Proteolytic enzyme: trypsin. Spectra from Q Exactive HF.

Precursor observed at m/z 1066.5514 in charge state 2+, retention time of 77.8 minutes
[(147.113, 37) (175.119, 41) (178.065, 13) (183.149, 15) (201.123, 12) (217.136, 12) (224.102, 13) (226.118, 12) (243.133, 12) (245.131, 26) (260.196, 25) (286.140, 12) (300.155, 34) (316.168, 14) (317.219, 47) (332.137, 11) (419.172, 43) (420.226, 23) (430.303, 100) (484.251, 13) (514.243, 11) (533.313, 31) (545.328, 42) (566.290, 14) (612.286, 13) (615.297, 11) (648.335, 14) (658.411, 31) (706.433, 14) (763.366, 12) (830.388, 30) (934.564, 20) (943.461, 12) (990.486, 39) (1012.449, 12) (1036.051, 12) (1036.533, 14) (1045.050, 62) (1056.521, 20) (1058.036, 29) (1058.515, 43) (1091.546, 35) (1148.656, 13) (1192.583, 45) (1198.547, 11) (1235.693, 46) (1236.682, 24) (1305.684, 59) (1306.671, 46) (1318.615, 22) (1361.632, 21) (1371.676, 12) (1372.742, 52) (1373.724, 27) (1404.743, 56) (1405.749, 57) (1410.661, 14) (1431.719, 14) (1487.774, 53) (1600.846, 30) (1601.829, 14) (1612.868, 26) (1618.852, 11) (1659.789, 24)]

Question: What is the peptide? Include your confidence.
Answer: IMAAGANVVLTTGGIDDLC[+57.0215]LK 90%

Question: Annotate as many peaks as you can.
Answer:
mz,ion
147.113,y1+
260.196,y2+
420.226,y3+
533.313,y4+
648.335,y5+
763.366,y6+
990.486,y9+
1091.546,y10+
1192.583,y11+
1305.684,y12+
1404.743,y13+
245.131,b2+
316.168,b3+
1600.846,y15-NH3+
612.286,b7-NH3+
217.136,a2+
1058.036,p-NH3++
286.140,internal-GID
1405.749,y13+ isotope

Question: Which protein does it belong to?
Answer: T-complex protein 1 subunit alpha (DPMN_102628, A0A9D4LJC9), residues 281 to 301.

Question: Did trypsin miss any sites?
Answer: No.

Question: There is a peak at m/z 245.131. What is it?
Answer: The peak at m/z 245.131 is assigned to b2+, which represents the first 2 residues (IM), charge 1+.